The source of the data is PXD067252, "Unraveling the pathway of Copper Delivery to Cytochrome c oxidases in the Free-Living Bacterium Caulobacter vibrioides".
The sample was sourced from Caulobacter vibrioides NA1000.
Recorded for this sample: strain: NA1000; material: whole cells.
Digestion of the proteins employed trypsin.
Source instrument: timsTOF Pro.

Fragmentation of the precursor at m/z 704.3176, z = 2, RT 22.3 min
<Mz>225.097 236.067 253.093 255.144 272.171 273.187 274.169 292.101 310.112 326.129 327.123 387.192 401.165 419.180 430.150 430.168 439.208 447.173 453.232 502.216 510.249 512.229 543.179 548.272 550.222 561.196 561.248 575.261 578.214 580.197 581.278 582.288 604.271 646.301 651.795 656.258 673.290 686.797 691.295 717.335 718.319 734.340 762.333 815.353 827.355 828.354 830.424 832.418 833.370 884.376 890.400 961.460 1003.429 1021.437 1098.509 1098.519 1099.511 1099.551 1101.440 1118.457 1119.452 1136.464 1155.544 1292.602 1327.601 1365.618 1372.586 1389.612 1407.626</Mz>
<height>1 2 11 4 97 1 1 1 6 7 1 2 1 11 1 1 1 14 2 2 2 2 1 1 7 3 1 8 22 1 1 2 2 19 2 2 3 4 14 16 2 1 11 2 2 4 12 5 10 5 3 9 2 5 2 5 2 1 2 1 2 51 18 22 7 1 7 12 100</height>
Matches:
- DHGHMLAAGMDPR, probability 0.99
Modified residues: none
Precursor error: +1.6 ppm
Matched intensity: 85%
Bonds covered: 11 of 12
Protein match: Pyruvate dehydrogenase E1 component subunit alpha (pdhA, A0A0H3C8U6)
Species: Caulobacter vibrioides
Measured neutral mass: 1406.621 Da
Peak assignments:
m/z 272.17: y2
m/z 387.19: y3
m/z 575.26: y5
m/z 646.30: y6
m/z 717.34: y7
m/z 830.42: y8
m/z 961.46: y9
m/z 1098.52: y10
m/z 1155.54: y11
m/z 1292.60: y12
m/z 253.09: b2
m/z 310.11: b3
m/z 447.17: b4
m/z 578.21: b5
m/z 691.30: b6
m/z 762.33: b7
m/z 833.37: b8
m/z 890.40: b9
m/z 1021.44: b10
m/z 1136.46: b11
m/z 255.14: y2-NH3
m/z 292.10: b3-H2O
m/z 673.29: b6-H2O
m/z 815.35: b8-H2O
m/z 1003.43: b10-H2O
m/z 502.22: b10-H2O 2+
m/z 1118.46: b11-H2O
m/z 225.10: a2
m/z 419.18: a4
m/z 550.22: a5
m/z 734.34: a7
m/z 1407.63: p
m/z 326.13: int. GHM
m/z 453.23: int. HMLA